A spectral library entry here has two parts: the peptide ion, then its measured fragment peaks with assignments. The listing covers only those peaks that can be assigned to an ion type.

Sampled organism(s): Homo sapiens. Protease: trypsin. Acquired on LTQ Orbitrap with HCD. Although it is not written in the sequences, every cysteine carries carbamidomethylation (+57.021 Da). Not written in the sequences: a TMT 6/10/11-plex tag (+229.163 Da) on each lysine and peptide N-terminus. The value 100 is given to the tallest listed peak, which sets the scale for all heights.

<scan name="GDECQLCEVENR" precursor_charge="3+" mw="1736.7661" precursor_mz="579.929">
<mz>932.430 919.428 904.437 819.348 806.344 791.354 789.320 691.290 663.296 646.314 628.304 531.260 517.272 503.265 418.204 402.218 401.176 389.147 290.080 289.161 289.095 272.135 272.069 230.170 175.119 158.092 133.043 102.054 101.070</mz>
<intensity>14 29 6 77 100 23 10 39 14 45 13 70 41 13 25 36 5 8 20 32 5 10 5 15 18 5 28 9 10</intensity>
<label>"b6" "y7" "a6" "b5" "y6" "a5" "y6-NH3" "b4" "a4" "y5" "y5-H2O" "b3" "y4" "a3" "y3" "b2" "y3-NH3" "int. CEV" "int. EC" "y2" "int. CQ" "y2-NH3" "int. EC-H2O" "whole tag" "y1" "y1-NH3" "Imm-C(cam)" "Imm-E" "Imm-Q"</label>
</scan>
Confidence in the match: 99%